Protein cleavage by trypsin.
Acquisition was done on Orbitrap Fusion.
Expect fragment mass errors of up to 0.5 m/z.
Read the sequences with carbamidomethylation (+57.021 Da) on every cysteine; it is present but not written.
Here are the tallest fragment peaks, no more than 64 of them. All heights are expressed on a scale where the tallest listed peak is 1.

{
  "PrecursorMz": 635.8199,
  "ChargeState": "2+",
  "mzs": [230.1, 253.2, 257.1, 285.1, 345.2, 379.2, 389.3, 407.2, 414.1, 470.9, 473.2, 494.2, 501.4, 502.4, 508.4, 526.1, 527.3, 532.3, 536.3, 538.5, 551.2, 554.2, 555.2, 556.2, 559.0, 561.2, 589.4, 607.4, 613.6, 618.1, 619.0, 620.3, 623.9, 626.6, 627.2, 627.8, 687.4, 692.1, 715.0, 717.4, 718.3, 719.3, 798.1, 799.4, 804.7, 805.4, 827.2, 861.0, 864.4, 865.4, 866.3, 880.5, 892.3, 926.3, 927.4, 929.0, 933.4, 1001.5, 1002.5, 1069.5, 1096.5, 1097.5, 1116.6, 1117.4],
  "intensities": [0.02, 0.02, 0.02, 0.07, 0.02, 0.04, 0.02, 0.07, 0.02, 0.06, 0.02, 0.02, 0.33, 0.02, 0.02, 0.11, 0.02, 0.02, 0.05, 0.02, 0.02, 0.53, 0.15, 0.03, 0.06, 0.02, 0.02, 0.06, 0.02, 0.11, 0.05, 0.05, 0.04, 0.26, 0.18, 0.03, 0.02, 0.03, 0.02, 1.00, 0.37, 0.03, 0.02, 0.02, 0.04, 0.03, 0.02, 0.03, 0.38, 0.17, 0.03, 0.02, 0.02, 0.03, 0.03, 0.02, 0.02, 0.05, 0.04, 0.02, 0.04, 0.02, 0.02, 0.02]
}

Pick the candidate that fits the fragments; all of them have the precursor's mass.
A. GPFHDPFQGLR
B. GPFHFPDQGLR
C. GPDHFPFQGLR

Answer: C
Totals of matched b and y ions: 11 for A, 8 for B and 15 for C.

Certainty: 0.99
Assigned peaks: 345.2 y3, 379.2 a4, 407.2 b4, 473.2 y4, 501.4 y8++, 526.1 a5, 536.3 b5-H2O, 554.2 b5, 555.2 b5 isotope, 607.4 y10++, 620.3 y5, 626.6 parent-H2O++, 717.4 y6, 718.3 y6 isotope, 864.4 y7, 865.4 y7 isotope, 926.3 b8, 1001.5 y8, 1002.5 y8 isotope, 1096.5 b10, 1097.5 b10 isotope, 1116.6 y9